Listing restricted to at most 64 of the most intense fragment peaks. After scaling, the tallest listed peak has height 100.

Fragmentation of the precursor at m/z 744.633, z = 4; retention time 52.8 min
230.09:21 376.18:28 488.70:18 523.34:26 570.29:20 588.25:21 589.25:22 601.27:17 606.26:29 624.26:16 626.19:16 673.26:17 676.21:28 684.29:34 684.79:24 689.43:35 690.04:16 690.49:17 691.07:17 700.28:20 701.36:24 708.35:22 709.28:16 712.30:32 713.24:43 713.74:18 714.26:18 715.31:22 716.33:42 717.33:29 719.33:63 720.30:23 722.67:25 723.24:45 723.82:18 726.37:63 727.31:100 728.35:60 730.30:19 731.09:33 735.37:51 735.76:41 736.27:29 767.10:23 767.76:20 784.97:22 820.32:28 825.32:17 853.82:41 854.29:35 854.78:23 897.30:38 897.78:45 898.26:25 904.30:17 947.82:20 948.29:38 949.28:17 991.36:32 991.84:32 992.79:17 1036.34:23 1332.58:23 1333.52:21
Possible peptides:
* (+229.16)-STTSLTSSSTSGSSDK(+229.16)VYAHQMVR (0.90)
PTMs: a TMT 6/10/11-plex tag on the N-terminus and a TMT 6/10/11-plex tag on K16 | Elemental formula: C118[13C]8H209N33[15N]2O45S | Calculated monoisotopic mass: 2974.5072 Da | Explained intensity: 23% | Cleavages seen: 9 of 23 | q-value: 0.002 | Source protein: DNA mismatch repair protein Mlh1 (MLH1, P40692) | Protein's organism: Homo sapiens | Neutral mass: 2974.503 Da
Peak labels:
| m/z | ion |
|---|---|
| 904.30 | y7 |
| 825.32 | y12++ |
| 854.29 | y13++ |
| 897.78 | y14++ |
| 948.29 | y15++ |
| 991.84 | y16++ |
| 606.26 | b4 |
| 719.33 | b5 |
| 820.32 | b6 |
| 723.24 | y6-H2O |
| 588.25 | b4-H2O |
| 701.36 | b5-H2O |
| 720.30 | b5 iso1 |

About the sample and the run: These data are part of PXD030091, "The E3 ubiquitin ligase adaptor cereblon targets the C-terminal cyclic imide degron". Species listed for the study: Homo sapiens and Bos taurus. The study maps C-terminal cyclic imide post-translational modifications in proteins and tests whether the E3 ligase adaptor cereblon recognises them as degrons. Proteomes of tissues (red blood cells, bovine lens) and human cell lines were profiled by TMT-labelled quantitative proteomics to see how cereblon regulates these modifications globally. Recorded for this sample: strain: MM.1S; material: cells. Digestion protease: trypsin. Fragment spectra were generated by CID and measured on Orbitrap Fusion Lumos. Fragment masses are of low resolution, good to about 0.5 m/z.